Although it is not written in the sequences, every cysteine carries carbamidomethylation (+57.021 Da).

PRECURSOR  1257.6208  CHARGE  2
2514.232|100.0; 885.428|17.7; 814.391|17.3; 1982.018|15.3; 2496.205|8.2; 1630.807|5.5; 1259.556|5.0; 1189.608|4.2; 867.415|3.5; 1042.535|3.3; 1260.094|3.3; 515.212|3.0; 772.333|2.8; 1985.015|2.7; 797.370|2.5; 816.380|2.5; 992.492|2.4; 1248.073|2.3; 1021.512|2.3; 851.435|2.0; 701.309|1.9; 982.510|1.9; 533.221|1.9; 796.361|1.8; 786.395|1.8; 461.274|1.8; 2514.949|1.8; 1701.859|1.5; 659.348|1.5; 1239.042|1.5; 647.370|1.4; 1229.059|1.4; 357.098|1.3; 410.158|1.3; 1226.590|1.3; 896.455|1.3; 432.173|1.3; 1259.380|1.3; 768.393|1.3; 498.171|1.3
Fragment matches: 432.173: b4 | 461.274: y4 | 515.212: b5-H2O | 533.221: b5 | 647.370: y6 | 701.309: b7 | 786.395: a8 | 797.370: b8-NH3 | 814.391: b8 | 867.415: b9-H2O | 885.428: b9 | 982.510: y20-H2O++ | 1021.512: y10 | 1189.608: y12 | 1982.018: y20 | 2514.232: prec
Candidate: DSTQTPAIAPQSQPAATDSSVSVQK - probable
Share of listed intensity explained: 75% | Bond coverage: 9 of 24 | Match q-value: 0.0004 | Protein: Carnitine O-palmitoyltransferase 2, mitochondrial (Cpt2, P52825) | Residues: 390-414 | Taxon: Mus musculus | Neutral mass: 2513.227 Da

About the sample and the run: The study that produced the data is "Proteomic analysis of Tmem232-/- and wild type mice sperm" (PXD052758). Sample species: Mus musculus. Sample conditions: material: sperm from caudal epididymis; time: 8 weeks old; multiplexed genotypes: Tmem232 knockout and wild type. Proteins were subjected to digestion with trypsin. The measurements were made on timsTOF Pro. Processing: isotope clusters collapsed and converted to charge 1; other peaks left as measured.